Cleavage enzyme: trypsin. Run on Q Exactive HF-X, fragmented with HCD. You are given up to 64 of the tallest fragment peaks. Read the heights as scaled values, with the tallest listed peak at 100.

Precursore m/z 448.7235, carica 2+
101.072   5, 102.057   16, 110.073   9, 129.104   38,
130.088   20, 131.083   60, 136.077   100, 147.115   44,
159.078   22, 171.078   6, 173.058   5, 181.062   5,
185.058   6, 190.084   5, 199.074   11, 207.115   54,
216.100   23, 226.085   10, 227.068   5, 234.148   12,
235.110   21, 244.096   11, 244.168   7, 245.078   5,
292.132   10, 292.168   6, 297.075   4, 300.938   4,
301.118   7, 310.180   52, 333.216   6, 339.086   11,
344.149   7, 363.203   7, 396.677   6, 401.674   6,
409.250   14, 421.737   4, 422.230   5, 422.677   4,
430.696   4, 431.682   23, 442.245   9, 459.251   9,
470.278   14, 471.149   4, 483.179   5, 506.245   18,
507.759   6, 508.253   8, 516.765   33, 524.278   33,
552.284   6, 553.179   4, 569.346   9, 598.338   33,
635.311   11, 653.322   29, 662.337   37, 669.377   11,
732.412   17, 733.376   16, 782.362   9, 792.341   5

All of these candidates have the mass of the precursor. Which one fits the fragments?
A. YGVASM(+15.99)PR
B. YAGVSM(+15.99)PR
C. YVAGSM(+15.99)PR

Which one? B, YAGVSM(+15.99)PR.

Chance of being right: 0.98
Assignments: 506.245 is y4; 662.337 is y6; 733.376 is y7; 235.110 is b2; 292.132 is b3; 442.245 is y4-CH4SO; 598.338 is y6-CH4SO; 669.377 is y7-CH4SO; 207.115 is a2; 136.077 is immonium Y